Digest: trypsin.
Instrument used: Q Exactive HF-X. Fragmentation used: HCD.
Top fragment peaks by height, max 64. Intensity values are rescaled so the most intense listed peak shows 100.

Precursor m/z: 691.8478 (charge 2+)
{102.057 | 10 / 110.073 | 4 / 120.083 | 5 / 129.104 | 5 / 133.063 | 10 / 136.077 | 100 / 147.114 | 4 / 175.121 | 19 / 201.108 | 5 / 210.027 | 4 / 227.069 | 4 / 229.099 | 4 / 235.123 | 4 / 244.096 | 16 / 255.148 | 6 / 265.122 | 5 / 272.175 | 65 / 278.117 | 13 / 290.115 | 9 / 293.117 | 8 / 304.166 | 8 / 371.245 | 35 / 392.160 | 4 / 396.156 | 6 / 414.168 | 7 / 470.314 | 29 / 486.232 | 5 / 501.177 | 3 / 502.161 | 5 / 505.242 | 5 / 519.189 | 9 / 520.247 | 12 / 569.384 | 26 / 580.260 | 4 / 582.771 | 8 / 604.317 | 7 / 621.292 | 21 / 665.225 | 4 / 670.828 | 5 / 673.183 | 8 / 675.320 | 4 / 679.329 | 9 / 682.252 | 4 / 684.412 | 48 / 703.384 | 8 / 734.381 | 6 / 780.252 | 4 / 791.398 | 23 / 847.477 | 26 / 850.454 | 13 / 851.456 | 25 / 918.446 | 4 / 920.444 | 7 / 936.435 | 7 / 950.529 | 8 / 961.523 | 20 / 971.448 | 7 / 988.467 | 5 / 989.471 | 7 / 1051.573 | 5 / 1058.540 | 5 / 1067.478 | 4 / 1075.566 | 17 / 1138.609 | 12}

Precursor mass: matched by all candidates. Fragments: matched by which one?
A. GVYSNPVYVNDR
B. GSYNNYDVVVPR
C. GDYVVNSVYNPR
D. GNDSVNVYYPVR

Answer: B

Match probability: 99%
Marked peaks:
- Y immonium, 136.077
- y1, 175.121
- y2-NH3, 255.148
- y2, 272.175
- internal YN, 278.117
- b3-H2O, 290.115
- y3, 371.245
- internal YNN, 392.160
- y4, 470.314
- b5-NH3, 519.189
- y5, 569.384
- b6-NH3, 682.252
- y6, 684.412
- y7, 847.477
- y8, 961.523
- y9-NH3, 1058.540
- y9, 1075.566
Probable second peptide in the scan: QAPHYVYEYEGLTSEER, 3+, precursor 690.99. Ions: y2 304.166, y5 621.292, y6 734.381, y7 791.398, y8 920.444, b8 988.467